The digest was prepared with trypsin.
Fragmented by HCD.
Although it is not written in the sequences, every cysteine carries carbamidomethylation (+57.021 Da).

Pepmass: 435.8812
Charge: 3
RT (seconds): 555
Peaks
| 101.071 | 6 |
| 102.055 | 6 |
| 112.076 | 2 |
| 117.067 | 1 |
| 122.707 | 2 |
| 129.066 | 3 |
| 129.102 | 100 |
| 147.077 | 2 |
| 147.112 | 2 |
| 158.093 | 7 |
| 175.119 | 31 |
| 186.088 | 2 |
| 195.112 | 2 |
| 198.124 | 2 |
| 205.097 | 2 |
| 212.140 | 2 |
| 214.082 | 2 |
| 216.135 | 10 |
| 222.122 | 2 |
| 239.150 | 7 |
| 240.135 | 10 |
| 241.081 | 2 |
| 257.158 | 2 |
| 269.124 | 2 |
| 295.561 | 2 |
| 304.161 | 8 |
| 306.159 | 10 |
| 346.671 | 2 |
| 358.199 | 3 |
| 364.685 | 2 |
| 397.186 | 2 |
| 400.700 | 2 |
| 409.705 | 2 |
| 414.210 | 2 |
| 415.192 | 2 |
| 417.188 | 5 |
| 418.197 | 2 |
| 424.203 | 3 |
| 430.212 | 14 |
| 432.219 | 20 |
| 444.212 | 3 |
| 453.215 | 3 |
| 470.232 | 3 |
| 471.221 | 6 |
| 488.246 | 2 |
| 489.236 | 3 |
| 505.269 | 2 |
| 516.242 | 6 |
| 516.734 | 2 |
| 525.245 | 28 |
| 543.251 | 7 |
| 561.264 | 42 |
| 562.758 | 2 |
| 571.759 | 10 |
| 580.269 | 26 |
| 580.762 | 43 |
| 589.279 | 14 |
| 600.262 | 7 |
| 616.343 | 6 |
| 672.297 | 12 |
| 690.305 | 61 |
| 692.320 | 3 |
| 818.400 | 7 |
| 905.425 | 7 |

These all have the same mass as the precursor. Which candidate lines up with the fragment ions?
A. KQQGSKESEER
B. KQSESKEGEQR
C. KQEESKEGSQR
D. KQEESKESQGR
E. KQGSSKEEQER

(E)
b and y ion matches: 5 for A, 6 for B, 5 for C, 5 for D and 14 for E.

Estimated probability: 90%
Ion assignments: immonium Q 101.071, immonium E 102.055, y1-17 158.093, y1 175.119, int QG 186.088, int SK-18 198.124, int SK 216.135, b2-18 239.150, b2-17 240.135, b2 257.158, y2 304.161, b7-17^2+ 364.685, y6-18^2+ 400.700, y6^2+ 409.705, y3-18 414.210, y3-17 415.192, precursor-17^3+ 430.212, y3 432.219, y7-18^2+ 444.212, y7^2+ 453.215, b5-18 470.232, b5-17 471.221, b5 488.246, y9-18^2+ 516.242, y9-17^2+ 516.734, y9^2+ 525.245, y4-18 543.251, y4 561.264, y10-18^2+ 580.269, y10-17^2+ 580.762, y10^2+ 589.279, b6 616.343, y5-18 672.297, y5 690.305, y6 818.400, y7 905.425